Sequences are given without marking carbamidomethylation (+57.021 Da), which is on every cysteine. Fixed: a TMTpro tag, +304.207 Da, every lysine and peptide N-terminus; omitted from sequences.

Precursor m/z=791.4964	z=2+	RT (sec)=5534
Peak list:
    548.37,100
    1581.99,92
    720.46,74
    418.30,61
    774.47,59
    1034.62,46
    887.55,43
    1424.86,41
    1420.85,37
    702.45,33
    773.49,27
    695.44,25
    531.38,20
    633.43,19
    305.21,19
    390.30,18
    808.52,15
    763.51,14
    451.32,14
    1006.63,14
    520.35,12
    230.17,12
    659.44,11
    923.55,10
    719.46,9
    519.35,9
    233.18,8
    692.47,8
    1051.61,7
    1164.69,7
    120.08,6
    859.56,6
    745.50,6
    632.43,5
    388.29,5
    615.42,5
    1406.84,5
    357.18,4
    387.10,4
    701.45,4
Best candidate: LLQDLFPK
Conf.: very strong
Modified residues: only the fixed ones
Calculated mass: 1580.9787 Da
Precursor mass error: -0.3 ppm
Cleavages seen: 7 of 7
Organism: Rattus norvegicus
Measured neutral mass: 1580.978 Da
Order not shown by the fragments: none
Labelled peaks:
120.08,imm(F)
305.21,intact tag
357.18,int. LQD
390.30,a1
418.30,b1
451.32,y1
531.38,b2
548.37,y2
659.44,b3
695.44,y3
774.47,b4
808.52,y4
859.56,a5
887.55,b5
923.55,y5
1006.63,a6
1034.62,b6
1051.61,y6
1164.69,y7
1581.99,precursor

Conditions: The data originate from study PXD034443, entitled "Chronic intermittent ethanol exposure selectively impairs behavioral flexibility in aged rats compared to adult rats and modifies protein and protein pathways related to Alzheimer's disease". The sample originates from Rattus norvegicus. For digestion, trypsin was used. MS used: Q Exactive HF.